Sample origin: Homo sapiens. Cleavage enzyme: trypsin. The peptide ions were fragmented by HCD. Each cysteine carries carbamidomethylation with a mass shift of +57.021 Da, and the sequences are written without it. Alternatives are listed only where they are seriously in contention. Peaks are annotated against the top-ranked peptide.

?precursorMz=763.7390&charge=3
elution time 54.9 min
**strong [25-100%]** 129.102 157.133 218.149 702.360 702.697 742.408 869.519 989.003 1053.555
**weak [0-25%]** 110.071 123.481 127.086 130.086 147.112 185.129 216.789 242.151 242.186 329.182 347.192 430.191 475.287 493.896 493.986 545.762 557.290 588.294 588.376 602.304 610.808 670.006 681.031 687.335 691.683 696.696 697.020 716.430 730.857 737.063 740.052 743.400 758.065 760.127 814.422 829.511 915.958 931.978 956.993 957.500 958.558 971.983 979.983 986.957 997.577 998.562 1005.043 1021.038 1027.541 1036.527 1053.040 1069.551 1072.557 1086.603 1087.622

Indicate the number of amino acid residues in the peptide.
19 residues long.

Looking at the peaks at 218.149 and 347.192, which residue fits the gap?
The residue matching the gap of 129.043 is glutamate (E), residue mass 129.043.

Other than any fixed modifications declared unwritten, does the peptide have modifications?
Yes - oxidation on M8.

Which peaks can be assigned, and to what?
m/z 147.112: y1 +K
m/z 218.149: y2 +A
m/z 347.192: y3 +E
m/z 475.287: y4 +K
m/z 588.376: y5 +L
m/z 716.430: y6 +Q
m/z 829.511: y7 +I
m/z 958.558: y8 +E
m/z 1086.603: y9 +Q
m/z 989.003: y16^2
m/z 1053.040: y17^2 +K
m/z 702.360: y17^3
m/z 185.129: b2 +AL
m/z 557.290: b5 +KDE
m/z 814.422: b7 +EK
m/z 545.762: b9^2 +M(+15.99)E
m/z 602.304: b10^2 +L
m/z 730.857: b12^2 +QE
m/z 1036.527: b17^2
m/z 129.102: y1-18
m/z 130.086: y1-17
m/z 329.182: y3-18
m/z 956.993: y16-64^2
m/z 979.983: y16-18^2
m/z 1021.038: y17-64^2
m/z 1027.541: b17-18^2
m/z 157.133: a2
m/z 742.408: precursor-64^3
m/z 758.065: precursor-17^3
m/z 702.697: y17^3+i

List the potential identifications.
ALKDEEKM(+15.99)ELQEIQLKEAK
Chance of being right: 99%